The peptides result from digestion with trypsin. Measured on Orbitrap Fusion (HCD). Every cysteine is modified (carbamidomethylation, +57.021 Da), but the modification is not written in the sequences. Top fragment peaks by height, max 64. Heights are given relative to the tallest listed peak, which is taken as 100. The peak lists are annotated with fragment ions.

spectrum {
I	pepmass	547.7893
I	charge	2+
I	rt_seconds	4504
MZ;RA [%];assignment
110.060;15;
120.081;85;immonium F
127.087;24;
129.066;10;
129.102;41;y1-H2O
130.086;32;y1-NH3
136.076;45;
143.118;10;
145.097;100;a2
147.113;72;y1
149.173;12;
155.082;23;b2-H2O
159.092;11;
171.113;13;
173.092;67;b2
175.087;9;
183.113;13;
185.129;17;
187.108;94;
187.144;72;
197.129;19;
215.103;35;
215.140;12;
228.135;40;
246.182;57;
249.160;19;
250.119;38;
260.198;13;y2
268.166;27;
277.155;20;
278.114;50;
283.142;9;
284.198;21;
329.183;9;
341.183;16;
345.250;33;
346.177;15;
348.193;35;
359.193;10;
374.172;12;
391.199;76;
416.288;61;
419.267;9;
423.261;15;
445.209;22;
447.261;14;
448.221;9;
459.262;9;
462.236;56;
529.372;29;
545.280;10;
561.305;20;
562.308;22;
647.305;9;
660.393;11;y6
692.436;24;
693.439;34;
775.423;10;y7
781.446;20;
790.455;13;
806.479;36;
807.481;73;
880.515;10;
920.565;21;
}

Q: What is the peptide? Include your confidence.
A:
#1 TAFDVETALK, 99%
Probable co-eluting peptide: ATINYIAVVK (2+), giving y2 246.182, y3 345.250, y4 416.288, y5 529.372, y6 692.436, y7 806.479